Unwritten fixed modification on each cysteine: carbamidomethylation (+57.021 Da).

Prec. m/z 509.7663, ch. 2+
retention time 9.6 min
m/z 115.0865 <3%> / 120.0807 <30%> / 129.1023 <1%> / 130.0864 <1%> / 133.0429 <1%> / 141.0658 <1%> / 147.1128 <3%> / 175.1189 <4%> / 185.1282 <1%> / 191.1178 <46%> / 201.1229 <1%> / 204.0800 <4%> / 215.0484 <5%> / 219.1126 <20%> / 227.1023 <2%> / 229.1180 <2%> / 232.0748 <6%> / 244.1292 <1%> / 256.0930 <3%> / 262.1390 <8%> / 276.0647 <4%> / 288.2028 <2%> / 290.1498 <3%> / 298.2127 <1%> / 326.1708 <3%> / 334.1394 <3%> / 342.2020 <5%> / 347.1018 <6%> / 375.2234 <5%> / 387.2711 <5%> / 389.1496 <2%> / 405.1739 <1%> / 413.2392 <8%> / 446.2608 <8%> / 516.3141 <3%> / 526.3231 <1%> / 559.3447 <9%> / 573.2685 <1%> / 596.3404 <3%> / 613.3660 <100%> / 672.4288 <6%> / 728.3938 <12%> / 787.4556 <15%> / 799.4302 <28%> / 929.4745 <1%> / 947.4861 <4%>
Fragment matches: 147.11 = y1 +K, 262.14 = y2 +D, 375.22 = y3 +I, 446.26 = y4 +A, 559.34 = y5 +L, 672.43 = y6 +I, 787.46 = y7 +D, 947.49 = y8 +C, 232.07 = b2 +AC, 347.10 = b3 +D, 573.27 = b5 +IL, 129.10 = y1-18, 130.09 = y1-17, 244.13 = y2-18, 929.47 = y8-18, 204.08 = a2, 298.21 = int ILA, 342.20 = int DIL, 389.15 = int CDI, 413.24 = int DILA, 133.04 = immonium C(cam)
Best hit: ACDILAIDK
Estimated confidence: 0.99
Runners-up: n/a
Mods: only the fixed ones | Bond coverage: 8 of 8 | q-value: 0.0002

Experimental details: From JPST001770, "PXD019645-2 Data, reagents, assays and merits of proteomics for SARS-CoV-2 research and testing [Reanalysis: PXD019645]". Proteins were cut into peptides with trypsin. Source instrument: Orbitrap Fusion Lumos.